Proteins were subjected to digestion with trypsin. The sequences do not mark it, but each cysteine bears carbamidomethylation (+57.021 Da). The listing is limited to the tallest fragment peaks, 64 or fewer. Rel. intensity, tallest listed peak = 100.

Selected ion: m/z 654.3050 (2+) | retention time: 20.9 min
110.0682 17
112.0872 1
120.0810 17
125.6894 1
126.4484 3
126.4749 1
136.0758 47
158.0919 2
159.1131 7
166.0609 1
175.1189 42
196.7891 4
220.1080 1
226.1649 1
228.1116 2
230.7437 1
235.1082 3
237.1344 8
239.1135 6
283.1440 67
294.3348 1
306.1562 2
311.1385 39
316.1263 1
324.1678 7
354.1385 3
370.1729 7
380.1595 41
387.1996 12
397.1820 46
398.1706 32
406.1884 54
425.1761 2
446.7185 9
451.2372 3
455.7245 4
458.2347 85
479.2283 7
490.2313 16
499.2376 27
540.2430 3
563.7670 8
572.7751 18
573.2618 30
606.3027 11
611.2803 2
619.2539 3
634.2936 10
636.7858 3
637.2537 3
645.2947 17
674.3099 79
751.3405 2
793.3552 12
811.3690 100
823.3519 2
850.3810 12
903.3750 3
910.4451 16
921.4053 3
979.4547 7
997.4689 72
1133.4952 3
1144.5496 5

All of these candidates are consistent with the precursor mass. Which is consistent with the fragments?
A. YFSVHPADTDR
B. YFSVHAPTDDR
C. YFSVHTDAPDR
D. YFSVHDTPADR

Choose C, YFSVHTDAPDR. The number of matched b and y ions is 14 for A, 14 for B, 19 for C and 16 for D.

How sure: 99%
Assignments: 175.12 -> y1 | 387.20 -> y3 | 458.23 -> y4 | 573.26 -> y5 | 674.31 -> y6 | 811.37 -> y7 | 406.19 -> y7^2 | 910.45 -> y8 | 455.72 -> y8^2 | 997.47 -> y9 | 499.24 -> y9^2 | 1144.55 -> y10 | 572.78 -> y10^2 | 311.14 -> b2 | 398.17 -> b3 | 634.29 -> b5 | 850.38 -> b7 | 921.41 -> b8 | 1133.50 -> b10 | 158.09 -> y1-17 | 793.36 -> y7-18 | 397.18 -> y7-18^2 | 446.72 -> y8-18^2 | 979.45 -> y9-18 | 490.23 -> y9-18^2 | 563.77 -> y10-18^2 | 380.16 -> b3-18 | 479.23 -> b4-18 | 283.14 -> a2 | 370.17 -> a3 | 606.30 -> a5 | 645.29 -> precursor-18^2 | 235.11 -> int FS | 237.13 -> int VH | 239.11 -> int HT | 306.16 -> int SVH-18 | 324.17 -> int SVH | 354.14 -> int HTD | 425.18 -> int HTDA | 112.09 -> immonium R-17 | 120.08 -> immonium F | 136.08 -> immonium Y